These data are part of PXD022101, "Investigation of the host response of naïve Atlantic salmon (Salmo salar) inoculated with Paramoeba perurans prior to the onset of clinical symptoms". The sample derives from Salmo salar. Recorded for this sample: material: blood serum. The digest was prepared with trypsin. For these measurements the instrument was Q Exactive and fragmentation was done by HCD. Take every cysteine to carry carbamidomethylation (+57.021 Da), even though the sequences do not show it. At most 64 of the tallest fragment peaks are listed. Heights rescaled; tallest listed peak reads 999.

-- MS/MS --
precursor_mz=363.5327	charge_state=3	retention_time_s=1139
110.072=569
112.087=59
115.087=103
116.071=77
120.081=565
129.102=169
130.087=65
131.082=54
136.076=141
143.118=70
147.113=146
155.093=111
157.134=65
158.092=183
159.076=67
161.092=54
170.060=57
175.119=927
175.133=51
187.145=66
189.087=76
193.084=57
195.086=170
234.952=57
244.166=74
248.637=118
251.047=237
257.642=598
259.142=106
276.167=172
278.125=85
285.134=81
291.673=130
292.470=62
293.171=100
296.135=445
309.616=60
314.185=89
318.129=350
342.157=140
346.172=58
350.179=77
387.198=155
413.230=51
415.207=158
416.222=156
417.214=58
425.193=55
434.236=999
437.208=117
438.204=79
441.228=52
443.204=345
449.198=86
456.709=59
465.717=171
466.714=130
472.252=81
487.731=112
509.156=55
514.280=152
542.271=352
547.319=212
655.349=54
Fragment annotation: 175.119 [y1 +R], 276.167 [y2 +T], 434.236 [y4 +AS], 547.319 [y5 +L], 159.076 [b2 +TG], 296.135 [b3 +H], 443.204 [b4 +F], 542.271 [b5 +V], 655.349 [b6 +L], 158.092 [y1-17], 259.142 [y2-17], 346.172 [y3-17], 416.222 [y4-18], 278.125 [b3-18], 425.193 [b4-18], 131.082 [a2], 415.207 [a4], 514.280 [a5], 161.092 [internal ST-28], 189.087 [internal ST], 195.086 [internal GH], 285.134 [internal HF], 342.157 [internal GHF], 441.228 [internal GHFV], 110.072 [H immonium], 112.087 [R-17 immonium], 120.081 [F immonium]
Peptide call: TGHFVLASTR [99%]
Modified residues: none; Calculated mass: 1087.5774 Da; Precursor mass error: -1.1 ppm; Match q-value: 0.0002; Species: Salmo salar; Measured neutral mass: 1087.576 Da; Order not shown by the fragments: T1-G2, A7-S8